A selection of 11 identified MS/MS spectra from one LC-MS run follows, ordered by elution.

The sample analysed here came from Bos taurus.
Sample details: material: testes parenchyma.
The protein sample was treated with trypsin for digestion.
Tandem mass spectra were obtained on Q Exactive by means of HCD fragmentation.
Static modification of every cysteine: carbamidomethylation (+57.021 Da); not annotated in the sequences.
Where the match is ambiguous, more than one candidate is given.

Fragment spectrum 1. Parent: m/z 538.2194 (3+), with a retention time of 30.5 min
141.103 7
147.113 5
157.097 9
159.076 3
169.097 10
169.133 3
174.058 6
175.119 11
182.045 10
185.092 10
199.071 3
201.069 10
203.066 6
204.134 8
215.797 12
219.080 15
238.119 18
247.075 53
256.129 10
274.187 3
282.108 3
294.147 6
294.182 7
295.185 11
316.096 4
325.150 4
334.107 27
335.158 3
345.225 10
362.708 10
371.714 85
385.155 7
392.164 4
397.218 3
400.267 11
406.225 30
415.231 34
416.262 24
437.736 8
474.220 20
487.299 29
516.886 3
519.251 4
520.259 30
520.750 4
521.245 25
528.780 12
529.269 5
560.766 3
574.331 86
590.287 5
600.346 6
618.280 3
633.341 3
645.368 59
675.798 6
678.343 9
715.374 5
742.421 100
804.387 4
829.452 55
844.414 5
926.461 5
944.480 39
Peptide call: DM[Oxidation]DDFEEDAEPRK (0.90)
Fragment assignments:
m/z 147.11: y1
m/z 199.07: b2-CH4SO
m/z 400.27: y3
m/z 516.89: p-CH4SO^3
m/z 560.77: y9^2
m/z 600.35: y5
m/z 618.28: y10^2
m/z 675.80: y11^2
m/z 715.37: y6
m/z 844.41: y7
Apparently also in the isolation window: MDSPASAAAVR (2+, m/z 538.26): y1 175.12, b2 247.08, y2 274.19, b3 334.11, y3 345.23, y4 416.26, y5 487.30, y6 574.33, y7 645.37, y8 742.42, y9 829.45, y10 944.48

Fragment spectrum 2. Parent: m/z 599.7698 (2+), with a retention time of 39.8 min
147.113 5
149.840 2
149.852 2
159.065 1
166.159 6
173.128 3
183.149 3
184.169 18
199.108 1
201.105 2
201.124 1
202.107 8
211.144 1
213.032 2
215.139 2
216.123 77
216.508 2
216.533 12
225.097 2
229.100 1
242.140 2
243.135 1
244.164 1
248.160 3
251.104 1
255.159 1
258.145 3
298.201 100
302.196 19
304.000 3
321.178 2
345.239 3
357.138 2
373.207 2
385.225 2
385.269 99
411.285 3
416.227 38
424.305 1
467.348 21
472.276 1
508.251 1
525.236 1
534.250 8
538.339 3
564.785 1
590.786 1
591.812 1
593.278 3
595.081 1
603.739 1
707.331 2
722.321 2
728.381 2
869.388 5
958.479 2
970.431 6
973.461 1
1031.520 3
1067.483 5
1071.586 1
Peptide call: MPTFESEETK (0.90)
Fragment assignments:
m/z 147.11: y1
m/z 201.11: a2
m/z 229.10: b2
m/z 248.16: y2
m/z 525.24: y9-H2O^2
m/z 534.25: y9^2
m/z 593.28: y5
m/z 722.32: y6
m/z 869.39: y7
m/z 970.43: y8
m/z 1067.48: y9

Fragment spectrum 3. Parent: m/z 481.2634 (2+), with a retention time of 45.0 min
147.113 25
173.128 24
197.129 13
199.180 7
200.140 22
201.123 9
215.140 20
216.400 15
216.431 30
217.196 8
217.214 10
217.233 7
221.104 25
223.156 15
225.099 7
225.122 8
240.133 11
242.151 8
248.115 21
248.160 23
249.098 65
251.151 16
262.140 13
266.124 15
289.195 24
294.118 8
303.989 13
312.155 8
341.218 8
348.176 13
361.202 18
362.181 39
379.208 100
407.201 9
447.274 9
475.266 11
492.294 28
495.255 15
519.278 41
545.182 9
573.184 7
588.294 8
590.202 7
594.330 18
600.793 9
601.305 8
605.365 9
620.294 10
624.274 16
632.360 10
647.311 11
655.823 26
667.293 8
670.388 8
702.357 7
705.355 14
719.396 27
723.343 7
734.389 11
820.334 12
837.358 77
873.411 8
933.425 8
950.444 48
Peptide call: ELSLGTVDK (0.99)
Fragment assignments:
m/z 147.11: y1
m/z 215.14: a2
m/z 225.12: b2-H2O
m/z 262.14: y2
m/z 312.16: b3-H2O
m/z 519.28: y5
m/z 632.36: y6
m/z 719.40: y7

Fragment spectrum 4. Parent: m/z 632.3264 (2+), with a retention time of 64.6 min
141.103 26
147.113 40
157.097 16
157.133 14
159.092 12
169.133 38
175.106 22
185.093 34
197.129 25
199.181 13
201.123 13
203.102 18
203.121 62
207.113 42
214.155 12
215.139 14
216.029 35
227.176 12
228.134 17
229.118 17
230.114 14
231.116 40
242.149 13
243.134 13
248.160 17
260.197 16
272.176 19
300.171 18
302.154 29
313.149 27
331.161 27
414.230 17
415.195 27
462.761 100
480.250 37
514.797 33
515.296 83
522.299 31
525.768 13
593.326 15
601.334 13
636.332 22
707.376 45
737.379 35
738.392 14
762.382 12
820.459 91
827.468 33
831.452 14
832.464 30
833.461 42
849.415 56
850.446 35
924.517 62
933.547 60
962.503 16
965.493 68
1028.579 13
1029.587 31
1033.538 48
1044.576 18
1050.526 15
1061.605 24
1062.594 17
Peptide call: MVAISCAGDVLK (0.99)
Fragment assignments:
m/z 147.11: y1
m/z 203.12: a2
m/z 231.12: b2
m/z 260.20: y2
m/z 302.15: b3
m/z 762.38: y7
m/z 849.42: y8
m/z 962.50: y9
m/z 1033.54: y10
Apparently also in the isolation window: LWDLTTGTTTR (2+, m/z 632.83): b2 300.17, b3 415.20, y6 636.33, y7 737.38, y9 965.49

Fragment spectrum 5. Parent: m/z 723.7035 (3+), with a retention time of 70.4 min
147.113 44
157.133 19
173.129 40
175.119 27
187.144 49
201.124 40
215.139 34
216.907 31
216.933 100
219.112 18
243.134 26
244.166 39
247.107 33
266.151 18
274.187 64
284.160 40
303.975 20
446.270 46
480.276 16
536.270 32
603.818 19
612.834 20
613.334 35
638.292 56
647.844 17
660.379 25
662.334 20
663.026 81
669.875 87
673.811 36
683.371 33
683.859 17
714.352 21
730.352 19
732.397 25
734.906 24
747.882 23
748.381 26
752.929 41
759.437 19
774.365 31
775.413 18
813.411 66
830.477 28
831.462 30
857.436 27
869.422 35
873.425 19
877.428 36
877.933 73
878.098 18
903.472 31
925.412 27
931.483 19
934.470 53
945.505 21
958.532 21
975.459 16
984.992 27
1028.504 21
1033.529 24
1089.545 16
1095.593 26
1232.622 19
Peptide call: LSTLEMEAAQHQAVVDGLTR (0.99)
Fragment assignments:
m/z 173.13: a2
m/z 175.12: y1
m/z 201.12: b2
m/z 284.16: b3-H2O
m/z 446.27: y4
m/z 603.82: y11-NH3^2
m/z 647.84: y12^2
m/z 660.38: y6
m/z 683.37: y13^2
m/z 747.88: y14^2
m/z 748.38: y14^2 13C
m/z 759.44: y7
m/z 813.41: y15^2
m/z 830.48: y8
m/z 869.42: y16-NH3^2
m/z 877.93: y16^2
m/z 934.47: y17^2
m/z 958.53: y9
m/z 984.99: y18^2
m/z 1028.50: y19^2
m/z 1095.59: y10

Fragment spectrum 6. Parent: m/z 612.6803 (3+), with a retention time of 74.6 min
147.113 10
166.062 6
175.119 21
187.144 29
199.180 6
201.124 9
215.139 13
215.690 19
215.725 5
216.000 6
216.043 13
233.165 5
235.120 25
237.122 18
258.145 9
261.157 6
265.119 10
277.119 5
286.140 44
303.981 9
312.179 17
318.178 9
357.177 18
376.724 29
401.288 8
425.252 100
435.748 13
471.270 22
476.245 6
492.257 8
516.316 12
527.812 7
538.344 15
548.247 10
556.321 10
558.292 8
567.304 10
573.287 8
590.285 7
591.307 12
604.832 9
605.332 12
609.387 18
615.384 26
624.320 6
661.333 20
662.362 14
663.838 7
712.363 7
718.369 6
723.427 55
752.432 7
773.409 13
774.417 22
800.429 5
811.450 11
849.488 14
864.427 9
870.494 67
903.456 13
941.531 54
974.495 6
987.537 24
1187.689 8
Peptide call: TLSLSKLEDPHVDIIR (0.90)
Fragment assignments:
m/z 175.12: y1
m/z 187.14: a2
m/z 215.14: b2
m/z 376.72: y6^2
m/z 401.29: y3
m/z 425.25: y7^2
m/z 516.32: y4
m/z 615.38: y5
m/z 718.37: b13^2
m/z 811.45: y14^2
m/z 849.49: y7
m/z 987.54: b9
Apparently also in the isolation window: RFDEILEASDGIM[Oxidation]VAR (3+, m/z 613.31): y4 492.26, b4 548.25, b5 661.33, y6 662.36, b6 774.42, y8 864.43, b7 903.46, b8 974.50

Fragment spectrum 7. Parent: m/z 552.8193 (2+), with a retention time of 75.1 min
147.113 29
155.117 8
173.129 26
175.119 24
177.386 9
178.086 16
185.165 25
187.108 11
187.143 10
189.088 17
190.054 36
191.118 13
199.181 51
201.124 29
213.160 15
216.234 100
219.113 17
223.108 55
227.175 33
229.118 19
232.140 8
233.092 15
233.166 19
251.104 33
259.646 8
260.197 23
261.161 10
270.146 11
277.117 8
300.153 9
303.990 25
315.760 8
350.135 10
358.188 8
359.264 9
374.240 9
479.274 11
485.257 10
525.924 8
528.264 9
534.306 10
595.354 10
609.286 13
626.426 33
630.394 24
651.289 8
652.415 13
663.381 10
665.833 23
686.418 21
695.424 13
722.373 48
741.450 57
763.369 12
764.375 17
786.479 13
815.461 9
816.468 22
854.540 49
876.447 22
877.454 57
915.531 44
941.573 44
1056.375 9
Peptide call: YSLDGPLVLK (0.99)
Fragment assignments:
m/z 147.11: y1
m/z 223.11: a2
m/z 233.09: b2-H2O
m/z 251.10: b2
m/z 260.20: y2
m/z 359.26: y3
m/z 626.43: y6
m/z 741.45: y7
m/z 854.54: y8
m/z 941.57: y9

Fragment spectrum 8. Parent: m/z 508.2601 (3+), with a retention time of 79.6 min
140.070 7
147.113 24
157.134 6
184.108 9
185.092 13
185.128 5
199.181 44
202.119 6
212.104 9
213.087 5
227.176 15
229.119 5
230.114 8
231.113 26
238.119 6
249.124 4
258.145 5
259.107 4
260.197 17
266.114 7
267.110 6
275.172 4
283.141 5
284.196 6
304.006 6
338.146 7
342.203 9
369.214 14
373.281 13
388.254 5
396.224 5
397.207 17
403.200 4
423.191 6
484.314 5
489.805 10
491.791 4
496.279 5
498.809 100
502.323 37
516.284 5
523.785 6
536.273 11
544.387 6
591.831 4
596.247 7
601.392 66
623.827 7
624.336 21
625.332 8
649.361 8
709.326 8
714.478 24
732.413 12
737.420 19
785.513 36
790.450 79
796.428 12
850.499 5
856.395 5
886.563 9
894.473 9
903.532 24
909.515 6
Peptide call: EFAEHIFLLM[Oxidation]EK (0.90)
Fragment assignments:
m/z 147.11: y1
m/z 249.12: a2
m/z 258.15: y2-H2O
m/z 259.11: b2-H2O
m/z 423.19: y3
m/z 491.79: y8-CH4SO^2
m/z 523.79: y8^2
m/z 536.27: y4
m/z 591.83: y10-CH4SO^2
m/z 596.25: b5-H2O
m/z 623.83: y10^2
m/z 649.36: y5
m/z 709.33: b6-H2O
m/z 796.43: y6
m/z 856.40: b7-H2O
m/z 909.52: y7
Apparently also in the isolation window: QTALVELLK (2+, m/z 507.81): b2 230.11, y2 260.20, y3 373.28, y4 502.32, y5 601.39, y6 714.48, y7 785.51, y8 886.56

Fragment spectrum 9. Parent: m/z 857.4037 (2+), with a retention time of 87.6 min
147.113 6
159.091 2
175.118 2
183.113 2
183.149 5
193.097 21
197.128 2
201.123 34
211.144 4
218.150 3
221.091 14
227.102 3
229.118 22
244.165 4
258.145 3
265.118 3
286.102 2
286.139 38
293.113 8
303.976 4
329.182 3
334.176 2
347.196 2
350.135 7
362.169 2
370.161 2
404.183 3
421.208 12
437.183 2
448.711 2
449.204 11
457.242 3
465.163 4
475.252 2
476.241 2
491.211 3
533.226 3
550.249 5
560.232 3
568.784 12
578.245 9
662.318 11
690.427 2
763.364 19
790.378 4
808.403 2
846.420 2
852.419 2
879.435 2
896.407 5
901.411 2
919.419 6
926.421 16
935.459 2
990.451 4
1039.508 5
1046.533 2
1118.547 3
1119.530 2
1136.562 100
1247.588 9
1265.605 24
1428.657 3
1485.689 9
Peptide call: DLGYEPLYTWEEAK (0.99)
Fragment assignments:
m/z 147.11: y1
m/z 159.09: W immonium
m/z 183.15: int(PL-CO)
m/z 193.10: int(GY-CO)
m/z 201.12: a2
m/z 211.14: int(PL)
m/z 218.15: y2
m/z 221.09: int(GY)
m/z 227.10: int(EP)
m/z 229.12: b2
m/z 258.15: a3
m/z 265.12: int(YT)
m/z 286.14: b3
m/z 293.11: int(YE)
m/z 329.18: y3-H2O
m/z 334.18: int(LGY)
m/z 347.20: y3
m/z 350.14: int(GYE)
m/z 421.21: a4
m/z 449.20: b4
m/z 475.25: int(PLYT)
m/z 550.25: a5
m/z 560.23: b5-H2O
m/z 568.78: y9^2
m/z 578.25: b5
m/z 662.32: y5
m/z 763.36: y6
m/z 790.38: int(PLYTWE)
m/z 926.42: y7
m/z 1039.51: y8
m/z 1118.55: y9-H2O
m/z 1119.53: y9-NH3
m/z 1136.56: y9
m/z 1247.59: y10-H2O
m/z 1265.61: y10
m/z 1428.66: y11
m/z 1485.69: y12

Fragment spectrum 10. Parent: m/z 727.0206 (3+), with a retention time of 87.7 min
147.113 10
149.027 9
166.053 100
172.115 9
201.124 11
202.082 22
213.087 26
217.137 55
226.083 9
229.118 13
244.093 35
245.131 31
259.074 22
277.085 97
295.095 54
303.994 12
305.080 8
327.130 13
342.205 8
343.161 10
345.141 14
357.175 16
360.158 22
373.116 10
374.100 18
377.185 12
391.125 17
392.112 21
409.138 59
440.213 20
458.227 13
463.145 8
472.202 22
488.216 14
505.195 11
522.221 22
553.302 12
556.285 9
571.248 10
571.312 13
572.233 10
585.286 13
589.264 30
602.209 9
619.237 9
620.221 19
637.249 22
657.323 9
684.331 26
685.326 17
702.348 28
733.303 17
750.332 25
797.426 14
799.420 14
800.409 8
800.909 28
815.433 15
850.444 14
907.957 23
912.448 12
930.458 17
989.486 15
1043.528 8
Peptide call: SNYDVFQLEFRDGAYNIK (0.90)
Fragment assignments:
m/z 147.11: y1
m/z 202.08: b2
m/z 463.15: b4-NH3
m/z 800.91: y13^2
m/z 850.44: y14^2
m/z 907.96: y15^2
m/z 989.49: y16^2
Apparently also in the isolation window: MLDQTLLDLNEM[Oxidation] (2+, m/z 726.34): y1 166.05, b2 245.13, y2 295.10, b3 360.16, y3 409.14, b4 488.22, y4 522.22, b5 589.26, y5 637.25, b6 702.35, y6 750.33, b7 815.43, b8 930.46

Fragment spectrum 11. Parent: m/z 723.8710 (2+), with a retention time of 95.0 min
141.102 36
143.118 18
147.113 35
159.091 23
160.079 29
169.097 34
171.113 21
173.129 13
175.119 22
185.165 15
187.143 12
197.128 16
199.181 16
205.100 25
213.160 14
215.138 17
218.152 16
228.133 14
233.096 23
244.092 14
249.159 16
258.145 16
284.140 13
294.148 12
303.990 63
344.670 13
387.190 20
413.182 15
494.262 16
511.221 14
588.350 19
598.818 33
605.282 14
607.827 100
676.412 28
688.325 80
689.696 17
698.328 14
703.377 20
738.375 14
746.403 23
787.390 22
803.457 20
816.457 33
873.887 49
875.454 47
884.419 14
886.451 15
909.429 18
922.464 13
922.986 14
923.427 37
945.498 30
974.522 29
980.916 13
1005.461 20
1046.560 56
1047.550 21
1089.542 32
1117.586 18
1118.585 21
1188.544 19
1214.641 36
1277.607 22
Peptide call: MTPATELDAWLAK (0.99)
Fragment assignments:
m/z 147.11: y1
m/z 159.09: W immonium
m/z 205.10: a2
m/z 218.15: y2
m/z 233.10: b2
m/z 588.35: y5
m/z 598.82: y11-H2O^2
m/z 607.83: y11^2
m/z 703.38: y6
m/z 816.46: y7
m/z 945.50: y8
m/z 1046.56: y9
m/z 1117.59: y10
m/z 1118.59: y10 13C
m/z 1214.64: y11